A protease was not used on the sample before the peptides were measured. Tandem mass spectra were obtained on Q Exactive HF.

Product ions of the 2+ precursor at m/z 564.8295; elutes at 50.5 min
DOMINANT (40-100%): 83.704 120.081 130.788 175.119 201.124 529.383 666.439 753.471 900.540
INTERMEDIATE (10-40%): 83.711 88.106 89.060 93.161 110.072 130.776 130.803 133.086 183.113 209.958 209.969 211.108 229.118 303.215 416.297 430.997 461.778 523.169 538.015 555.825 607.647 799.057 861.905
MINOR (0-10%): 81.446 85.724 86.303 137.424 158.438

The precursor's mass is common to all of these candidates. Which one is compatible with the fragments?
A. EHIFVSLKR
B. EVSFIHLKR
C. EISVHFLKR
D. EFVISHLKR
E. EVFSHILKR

Choose E, EVFSHILKR. The b and y ions that match come to 3 for A, 6 for B, 3 for C, 4 for D and 8 for E.

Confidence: secure
Peak assignments:
110.072: imm(H)
120.081: imm(F)
175.119: y1
201.124: a2
211.108: b2-H2O
229.118: b2
303.215: y2
416.297: y3
529.383: y4
555.825: precursor-H2O^2+
666.439: y5
753.471: y6
900.540: y7